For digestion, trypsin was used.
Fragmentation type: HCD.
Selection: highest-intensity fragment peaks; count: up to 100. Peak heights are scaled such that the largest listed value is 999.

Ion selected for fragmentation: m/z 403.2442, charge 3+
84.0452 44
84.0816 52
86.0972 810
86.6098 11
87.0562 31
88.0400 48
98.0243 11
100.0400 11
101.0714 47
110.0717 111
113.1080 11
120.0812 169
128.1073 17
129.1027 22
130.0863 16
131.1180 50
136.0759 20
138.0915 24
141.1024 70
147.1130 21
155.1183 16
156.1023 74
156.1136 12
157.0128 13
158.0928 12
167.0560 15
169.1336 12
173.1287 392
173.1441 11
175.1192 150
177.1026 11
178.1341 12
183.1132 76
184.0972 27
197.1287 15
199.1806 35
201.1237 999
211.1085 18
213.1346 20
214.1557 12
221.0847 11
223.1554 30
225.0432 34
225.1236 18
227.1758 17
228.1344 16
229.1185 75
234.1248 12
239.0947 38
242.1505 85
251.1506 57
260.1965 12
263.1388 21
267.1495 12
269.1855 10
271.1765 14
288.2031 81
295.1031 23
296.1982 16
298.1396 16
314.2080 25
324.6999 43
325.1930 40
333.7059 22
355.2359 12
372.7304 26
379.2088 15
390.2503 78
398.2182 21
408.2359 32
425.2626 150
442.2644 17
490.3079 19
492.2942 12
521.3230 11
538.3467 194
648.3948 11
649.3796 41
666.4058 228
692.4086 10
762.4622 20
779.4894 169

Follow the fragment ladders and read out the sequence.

Taking the precursor at m/z 403.2442 with its charge of 3+, we get a neutral mass of 1206.711 Da.

y series, read from the C-terminus, beginning at water plus a proton (19.018):
y1 175.1192: +156.1014 = R
y2 288.2031: +113.0839 = L/I
y3 425.2626: +137.0595 = H
y4 538.3467: +113.0841 = L/I
y5 666.4058: +128.0591 = Q
y6 779.4894: +113.0836 = L/I
The whole peptide (MH+) lies 428.23 above the last y ion, matching a gap that this step does not resolve

Together the steps give [428.23 Da]LQLHLR, with each open stretch written as its mass. Any L could be I.

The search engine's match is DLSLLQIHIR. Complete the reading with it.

428.23 = DLSL (calculated 428.227)
Total: 1206.708 Da calculated, 1206.711 Da from the precursor.

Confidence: firm, 99%
Peaks accounted for:
ion	m/z
a2+	201.1237
imm L/I	86.0972
y5+	666.4058
y4+	538.3467
y6+	779.4894
y1+	175.1192
y3+	425.2626
imm H	110.0717
int LQ	242.1505
y2+	288.2031
y6++	390.2503
b2+	229.1185
int IH	251.1506
a1+	88.0400
imm Q	101.0714
imm Q-NH3	84.0452
y5-NH3+	649.3796
y5-NH3++	325.1930
int LL-CO	199.1806
y3-NH3+	408.2359
int IH-CO	223.1554
int LSL	314.2080
y5++	333.7059
y3++	213.1346
y6-NH3+	762.4622
y8++	490.3079
b2-H2O+	211.1085
int LL	227.1758
int SLLQ	442.2644
b3-H2O+	298.1396
int LSL-H2O	296.1982
int QIH	379.2088
y2-NH3+	271.1765
y1-NH3+	158.0928
int LLQ	355.2359
int LQIH	492.2942
int LQ-CO	214.1557
y4-NH3+	521.3230